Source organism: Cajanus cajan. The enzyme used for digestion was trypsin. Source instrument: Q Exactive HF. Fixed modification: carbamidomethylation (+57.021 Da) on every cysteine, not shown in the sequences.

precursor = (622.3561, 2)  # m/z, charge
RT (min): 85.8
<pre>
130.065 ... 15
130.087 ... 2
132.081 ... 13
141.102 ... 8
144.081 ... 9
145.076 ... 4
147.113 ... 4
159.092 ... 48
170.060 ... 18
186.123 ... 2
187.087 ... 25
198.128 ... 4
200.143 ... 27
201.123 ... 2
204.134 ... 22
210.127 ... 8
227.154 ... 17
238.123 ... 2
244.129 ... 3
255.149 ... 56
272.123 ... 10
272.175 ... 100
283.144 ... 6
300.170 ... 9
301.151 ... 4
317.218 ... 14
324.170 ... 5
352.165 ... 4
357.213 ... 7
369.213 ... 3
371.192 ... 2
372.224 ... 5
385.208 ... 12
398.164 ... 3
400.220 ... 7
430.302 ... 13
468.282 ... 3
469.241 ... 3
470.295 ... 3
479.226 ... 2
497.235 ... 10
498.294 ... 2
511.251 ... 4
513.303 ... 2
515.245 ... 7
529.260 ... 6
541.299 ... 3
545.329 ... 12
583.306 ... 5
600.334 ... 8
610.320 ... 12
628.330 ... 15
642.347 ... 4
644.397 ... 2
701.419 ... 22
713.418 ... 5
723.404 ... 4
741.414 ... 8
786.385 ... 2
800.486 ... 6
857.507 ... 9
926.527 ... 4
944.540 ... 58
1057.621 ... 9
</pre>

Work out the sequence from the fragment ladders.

The 2+ precursor at m/z 622.3561 corresponds to a neutral mass of 1242.698 Da.

With water plus a proton (19.018) as the starting point, the y ladder from the C-terminus reads:
y1 147.113: +128.095 = K
y2 204.134: +57.021 = G
y3 317.218: +113.084 = L/I
y4 430.302: +113.084 = L/I
y5 545.329: +115.027 = D
y6 644.397: +99.068 = V
y7 701.419: +57.022 = G
y8 800.486: +99.067 = V
y9 857.507: +57.021 = G
y10 944.540: +87.033 = S
y11 1057.621: +113.081 = L/I
Whole peptide (MH+) minus the last y ion: 186.08 = W

The peptide WISGVGVDLIGK is the match, with a theoretical mass of 1242.697 Da. The masses do not tell L from I, so that choice is not read from the ladders.

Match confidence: very high
Peak labels: 130.087 = y1-NH3, 147.113 = y1, 159.092 = W immonium, 186.123 = y2-H2O, 201.123 = internal-IS, 204.134 = y2, 244.129 = internal-SGV, 272.123 = internal-GVD, 272.175 = a2, 300.170 = b2, 301.151 = internal-SGVG, 317.218 = y3, 357.213 = internal-ISGV, 371.192 = internal-VGVD, 385.208 = internal-GVDL, 430.302 = y4, 545.329 = y5, 644.397 = y6, 701.419 = y7, 800.486 = y8, 857.507 = y9, 926.527 = y10-H2O, 944.540 = y10, 1057.621 = y11